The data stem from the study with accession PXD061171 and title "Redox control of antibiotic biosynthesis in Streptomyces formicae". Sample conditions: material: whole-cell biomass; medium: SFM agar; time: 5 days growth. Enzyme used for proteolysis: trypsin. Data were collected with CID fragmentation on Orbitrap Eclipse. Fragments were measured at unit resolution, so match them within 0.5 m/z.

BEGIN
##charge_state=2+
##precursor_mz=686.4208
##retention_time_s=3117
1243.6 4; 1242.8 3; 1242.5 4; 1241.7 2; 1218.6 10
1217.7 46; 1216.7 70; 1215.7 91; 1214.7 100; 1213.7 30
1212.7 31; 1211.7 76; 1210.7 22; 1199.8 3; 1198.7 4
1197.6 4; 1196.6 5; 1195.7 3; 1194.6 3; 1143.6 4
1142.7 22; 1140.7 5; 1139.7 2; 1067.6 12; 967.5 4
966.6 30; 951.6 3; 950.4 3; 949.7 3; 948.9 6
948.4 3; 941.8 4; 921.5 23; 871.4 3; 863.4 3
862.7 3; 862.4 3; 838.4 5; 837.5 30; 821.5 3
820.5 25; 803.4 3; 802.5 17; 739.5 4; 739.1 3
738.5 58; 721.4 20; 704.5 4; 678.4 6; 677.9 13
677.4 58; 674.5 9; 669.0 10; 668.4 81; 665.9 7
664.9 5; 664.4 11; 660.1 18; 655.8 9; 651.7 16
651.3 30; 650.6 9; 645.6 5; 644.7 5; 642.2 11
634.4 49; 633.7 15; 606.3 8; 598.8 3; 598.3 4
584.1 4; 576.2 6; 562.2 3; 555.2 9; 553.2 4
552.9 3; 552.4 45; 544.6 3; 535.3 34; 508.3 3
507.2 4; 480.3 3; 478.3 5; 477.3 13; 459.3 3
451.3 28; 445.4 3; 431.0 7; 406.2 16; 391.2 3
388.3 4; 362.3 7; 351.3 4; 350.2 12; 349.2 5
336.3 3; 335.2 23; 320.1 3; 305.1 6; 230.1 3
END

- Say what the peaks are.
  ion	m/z
y1	451.3
y2	552.4
y3	651.3
y4	738.5
y5	837.5
y6	966.6
b1	406.2
b2	535.3
b3	634.4
b4	721.4
b5	820.5
b6	921.5
b5-H2O	802.5
a2	507.2
a3	606.3
precursor-H2O++	677.4
b5-H2O isotope	803.4
b5 isotope	821.5
y5 isotope	838.4
y6 isotope	967.5

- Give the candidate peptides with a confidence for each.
  (+304.21)-TEVSVTK(+304.21)
How sure: very strong

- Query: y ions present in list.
  y1, y2, y3, y4, y5 and y6.

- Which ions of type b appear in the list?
  b1, b2, b3, b4, b5 and b6.

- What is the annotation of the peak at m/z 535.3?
  The peak at m/z 535.3 is the ion b2, which here means the first 2 residues (TE), charge 1+.

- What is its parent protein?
  ABC-type polar-amino-acid transporter (KY5_5910c, A0A291QH98), residues 2 to 8.